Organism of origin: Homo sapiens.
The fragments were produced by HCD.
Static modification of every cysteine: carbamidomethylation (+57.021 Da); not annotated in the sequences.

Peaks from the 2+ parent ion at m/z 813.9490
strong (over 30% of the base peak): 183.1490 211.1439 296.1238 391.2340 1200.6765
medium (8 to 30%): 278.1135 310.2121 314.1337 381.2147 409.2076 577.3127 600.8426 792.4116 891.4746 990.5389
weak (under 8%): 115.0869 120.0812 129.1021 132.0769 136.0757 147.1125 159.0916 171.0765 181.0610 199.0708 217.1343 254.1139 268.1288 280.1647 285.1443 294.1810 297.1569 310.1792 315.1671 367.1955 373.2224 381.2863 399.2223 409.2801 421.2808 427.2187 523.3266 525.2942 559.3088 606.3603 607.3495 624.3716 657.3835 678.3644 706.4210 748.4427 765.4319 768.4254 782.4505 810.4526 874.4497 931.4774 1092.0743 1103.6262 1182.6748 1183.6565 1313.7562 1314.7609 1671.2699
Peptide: (ac)-SSPLPLVVNTWPFK - 0.99
PTMs: acetylation on the N-terminus
Elemental formula: C79H119N17O20
Calculated mass: 1625.8817 Da
Error: +1.1 ppm
Protein's organism: Homo sapiens
Precursor neutral mass: 1625.883 Da
Annotation: [(147.1125, "y1"), (294.1810, "y2"), (391.2340, "y3"), (577.3127, "y4"), (678.3644, "y5"), (891.4746, "y7"), (990.5389, "y8"), (1103.6262, "y9"), (1200.6765, "y10"), (600.8426, "y10^2+"), (1313.7562, "y11"), (657.3835, "y11^2+"), (314.1337, "b3"), (427.2187, "b4"), (129.1021, "y1-18"), (373.2224, "y3-18"), (874.4497, "y7-17"), (1182.6748, "y10-18"), (1183.6565, "y10-17"), (199.0708, "b2-18"), (296.1238, "b3-18"), (409.2076, "b4-18"), (399.2223, "a4"), (183.1490, "internal PL-28"), (211.1439, "internal PL"), (297.1569, "internal VNT-18"), (310.2121, "internal PLV"), (315.1671, "internal VNT"), (409.2801, "internal PLVV"), (421.2808, "internal PLPL"), (523.3266, "internal PLVVN"), (624.3716, "internal PLVVNT"), (120.0812, "immonium F"), (159.0916, "immonium W")]